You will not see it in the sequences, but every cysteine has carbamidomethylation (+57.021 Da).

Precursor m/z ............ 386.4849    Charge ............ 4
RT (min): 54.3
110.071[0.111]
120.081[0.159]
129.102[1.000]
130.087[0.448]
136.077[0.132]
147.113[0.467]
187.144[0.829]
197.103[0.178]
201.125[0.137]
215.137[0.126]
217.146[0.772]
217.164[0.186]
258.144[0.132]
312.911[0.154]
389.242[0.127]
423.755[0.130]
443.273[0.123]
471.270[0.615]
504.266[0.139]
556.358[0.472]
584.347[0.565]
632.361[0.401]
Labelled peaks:
m/z 129.102: y1-18
m/z 130.087: y1-17
m/z 147.113: y1
m/z 197.103: b2-17
m/z 201.125: LS internal
m/z 258.144: y2-18
m/z 389.242: y3
m/z 423.755: y7(2+)
m/z 443.273: a5
m/z 471.270: b5
m/z 504.266: y4
m/z 556.358: a6
m/z 584.347: b6
m/z 632.361: y5
First choice: GRLSGLITIKDIEK
Chance of being right: 0.99
Lower-ranked matches: none close
Modifications: none | Elemental formula: C68H123N19O21 | Calculated monoisotopic mass: 1541.9141 Da | Mass error: -2.3 ppm | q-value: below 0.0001 | From protein: Inosine-5'-monophosphate dehydrogenase (guaB, A0AAX1K1D5)

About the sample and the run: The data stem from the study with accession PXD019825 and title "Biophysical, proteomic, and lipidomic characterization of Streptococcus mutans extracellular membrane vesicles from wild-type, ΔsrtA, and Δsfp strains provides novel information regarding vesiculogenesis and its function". Source organism: Streptococcus mutans serotype C. Bligh and Dyer protein extraction, trypsin/Lys-C digestion, nanoLC on C18 with a 260 min gradient, Q Exactive HF Orbitrap, label-free, data-dependent acquisition. The sample: material: cytoplasmic membrane; medium: Terleckyj defined medium; genotype: srtA deletion. Proteolysis was carried out with trypsin. The instrument used was Q Exactive HF.